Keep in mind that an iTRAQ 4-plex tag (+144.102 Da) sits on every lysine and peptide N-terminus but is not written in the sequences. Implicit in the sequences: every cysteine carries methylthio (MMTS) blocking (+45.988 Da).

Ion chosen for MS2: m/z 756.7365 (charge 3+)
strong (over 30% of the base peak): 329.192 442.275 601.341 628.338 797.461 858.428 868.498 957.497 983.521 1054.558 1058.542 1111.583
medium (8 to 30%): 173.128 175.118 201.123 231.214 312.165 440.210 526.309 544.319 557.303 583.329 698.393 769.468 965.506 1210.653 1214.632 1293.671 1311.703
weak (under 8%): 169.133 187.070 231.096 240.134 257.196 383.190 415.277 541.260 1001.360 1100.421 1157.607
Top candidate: GQLTGPVADAGVTVTEADLPGR (0.99)
Elemental formula: C94[13C]3H162N27[15N]O34
Calculated mass: 2267.1879 Da
Error: -0.1 ppm
Explained intensity: 94%
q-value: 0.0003
Observed mass: 2267.188 Da
Stretches of unproven order: G1-T4, T15-E16, P20-G21
Peak identities:
173.128: internal VT-CO
175.118: y1
187.070: internal AD
201.123: internal VT
231.096: internal TE
312.165: y3-NH3
329.192: y3
383.190: internal PVAD
415.277: a3
442.275: y4
526.309: b4-H2O
544.319: b4
557.303: y5
583.329: b5-H2O
601.341: b5
628.338: y6
698.393: b6
769.468: a7
797.461: b7
858.428: y8
868.498: b8
957.497: y9
965.506: b9-H2O
983.521: b9
1054.558: b10
1058.542: y10
1111.583: b11
1157.607: y11
1210.653: b12
1214.632: y12
1311.703: b13

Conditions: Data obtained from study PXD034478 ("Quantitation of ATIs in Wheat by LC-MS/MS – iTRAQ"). The study covers Triticum aestivum and Triticum turgidum subsp. durum. Experimental condition: material: wholemeal flour (grain); extract: total extractable protein (50% 1-propanol, Tris-HCl, DTT), tryptic peptides; itraq mix: control cultivar (114, 116) and ATI-silenced line (115, 117). Proteolysis: trypsin. Acquisition was done on Q Exactive HF.